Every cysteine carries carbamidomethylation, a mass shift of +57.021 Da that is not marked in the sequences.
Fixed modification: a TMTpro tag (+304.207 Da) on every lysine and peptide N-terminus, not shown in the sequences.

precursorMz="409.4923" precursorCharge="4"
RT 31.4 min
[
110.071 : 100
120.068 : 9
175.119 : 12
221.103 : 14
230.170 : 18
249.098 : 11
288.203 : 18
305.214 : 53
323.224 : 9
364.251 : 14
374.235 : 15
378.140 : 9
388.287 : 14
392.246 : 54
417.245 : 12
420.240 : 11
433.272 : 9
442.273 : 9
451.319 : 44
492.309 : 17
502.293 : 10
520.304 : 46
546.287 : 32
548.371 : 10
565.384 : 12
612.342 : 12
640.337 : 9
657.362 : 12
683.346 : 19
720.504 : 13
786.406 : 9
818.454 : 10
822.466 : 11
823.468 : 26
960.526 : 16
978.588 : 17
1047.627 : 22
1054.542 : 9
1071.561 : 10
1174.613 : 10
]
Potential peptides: {"SQHEELRK": "very strong"}
Chemical formula: C58[13C]14H121N17[15N]4O21; Calculated monoisotopic mass: 1633.9397 Da; Protein: Golgi integral membrane protein 4 (Golim4, Q8BXA1); Location: 123-130; Taxon: Mus musculus; Precursor neutral mass: 1633.940 Da; Residues the ladder does not order: L6-R7
Explained peaks:
  110.071 Imm-H
  305.214 whole tag
  364.251 a1
  392.246 b1
  451.319 y1
  492.309 a2
  502.293 b2-18
  520.304 b2
  640.337 b3-17
  657.362 b3
  720.504 y3
  786.406 b4
  978.588 y5

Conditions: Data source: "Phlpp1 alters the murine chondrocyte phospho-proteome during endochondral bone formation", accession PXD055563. The sample was sourced from Mus musculus. Sample conditions: material: chondrocytes; extract: total protein (unenriched); fraction: 12. Enzyme: trypsin. Analysis was carried out on Orbitrap Fusion Lumos.